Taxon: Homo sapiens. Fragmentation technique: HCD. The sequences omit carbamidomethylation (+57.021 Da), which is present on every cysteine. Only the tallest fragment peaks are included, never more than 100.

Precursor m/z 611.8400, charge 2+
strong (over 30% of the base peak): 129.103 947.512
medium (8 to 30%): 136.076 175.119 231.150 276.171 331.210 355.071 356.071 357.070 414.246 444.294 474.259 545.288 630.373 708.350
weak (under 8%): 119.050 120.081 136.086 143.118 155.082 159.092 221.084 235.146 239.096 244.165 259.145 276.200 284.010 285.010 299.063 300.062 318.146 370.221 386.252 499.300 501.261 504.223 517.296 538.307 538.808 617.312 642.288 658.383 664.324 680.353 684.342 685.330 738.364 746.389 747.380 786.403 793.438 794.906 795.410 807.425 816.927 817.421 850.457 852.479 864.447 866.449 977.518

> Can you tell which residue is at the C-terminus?
R, that is, arginine.

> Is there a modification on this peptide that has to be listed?
None to report.

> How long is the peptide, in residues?
10 residues.

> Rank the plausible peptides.
FKPGYWIGVR 99%

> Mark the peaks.
y1+ 175.12; y3+ 331.21; y4+ 444.29; y5+ 630.37; y6+ 793.44; y7+ 850.46; y8+ 947.51; y8++ 474.26; y9++ 538.31; b2+ 276.17; b2-NH3+ 259.15; internal-PG 155.08; internal-PGY 318.15; internal-PGYW 504.22; internal-PGYWI 617.31; imm F 120.08; imm Y 136.08; imm W 159.09; y9++ iso1 538.81

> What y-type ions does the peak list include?
y1, y3, y4, y5, y6, y7, y8 and y9.

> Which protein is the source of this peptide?
Tubulin-folding cofactor B (TBCB, Q99426), residues 187 to 196.

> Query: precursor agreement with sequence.
The expected m/z is 611.8402, making the error -0.3 ppm.